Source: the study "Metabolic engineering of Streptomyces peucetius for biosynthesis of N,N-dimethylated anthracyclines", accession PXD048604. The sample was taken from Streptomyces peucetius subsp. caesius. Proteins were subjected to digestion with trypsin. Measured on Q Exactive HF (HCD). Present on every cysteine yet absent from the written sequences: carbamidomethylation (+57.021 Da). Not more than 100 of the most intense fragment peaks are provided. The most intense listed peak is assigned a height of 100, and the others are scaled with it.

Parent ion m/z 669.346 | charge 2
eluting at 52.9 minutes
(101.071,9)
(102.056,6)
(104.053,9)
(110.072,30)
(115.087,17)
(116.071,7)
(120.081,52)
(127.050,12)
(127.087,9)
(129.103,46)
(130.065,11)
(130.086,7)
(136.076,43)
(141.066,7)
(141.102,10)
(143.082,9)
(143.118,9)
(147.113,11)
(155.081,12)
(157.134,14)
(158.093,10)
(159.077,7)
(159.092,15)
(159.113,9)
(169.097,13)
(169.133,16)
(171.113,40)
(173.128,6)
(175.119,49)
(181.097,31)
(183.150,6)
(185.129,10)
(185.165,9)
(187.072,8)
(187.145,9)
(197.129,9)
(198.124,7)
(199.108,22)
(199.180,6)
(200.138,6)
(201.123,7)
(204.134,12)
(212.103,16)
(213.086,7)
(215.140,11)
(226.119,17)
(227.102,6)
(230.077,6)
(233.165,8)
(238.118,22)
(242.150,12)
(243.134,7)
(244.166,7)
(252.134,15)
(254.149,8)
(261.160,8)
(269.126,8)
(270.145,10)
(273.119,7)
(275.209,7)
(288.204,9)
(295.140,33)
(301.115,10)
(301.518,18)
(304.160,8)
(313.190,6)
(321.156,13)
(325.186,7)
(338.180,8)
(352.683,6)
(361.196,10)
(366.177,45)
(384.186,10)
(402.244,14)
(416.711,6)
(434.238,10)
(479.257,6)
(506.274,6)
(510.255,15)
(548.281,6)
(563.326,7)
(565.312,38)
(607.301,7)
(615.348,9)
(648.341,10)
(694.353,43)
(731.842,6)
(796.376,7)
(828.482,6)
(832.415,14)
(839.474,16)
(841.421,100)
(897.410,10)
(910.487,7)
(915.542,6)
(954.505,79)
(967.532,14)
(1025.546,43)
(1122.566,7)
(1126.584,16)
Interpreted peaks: 175.119 (y1+), 288.204 (y2+), 402.244 (y4+), 565.312 (y5+), 694.353 (y6+), 841.421 (y7+), 954.505 (y8+), 1025.546 (y9+), 1126.584 (y10+), 212.103 (b3+), 384.186 (b5+), 158.093 (y1-NH3+), 548.281 (y5-NH3+), 295.140 (b4-H2O+), 366.177 (b5-H2O+), 479.257 (b6-H2O+), 127.087 (int(GP-CO)), 143.118 (int(GL-CO)), 155.081 (int(GP)), 157.134 (int(AL-CO)), 171.113 (int(GL)), 181.097 (int(PT-H2O)), 185.129 (int(AL)), 199.108 (int(PT)), 233.165 (int(LF-CO)), 252.134 (int(PTA-H2O)), 261.160 (int(LF)), 270.145 (int(PTA)), 102.056 (Imm-E), 120.081 (Imm-F), 136.076 (Imm-Y)
Proposed sequence: GGPTALFEYGGLR - very high, 99%
PTMs: none | Formula: C61H92N16O18 | Calculated monoisotopic mass: 1336.6776 Da | Intensity explained: 53% | Backbone bonds with an ion: 9 of 12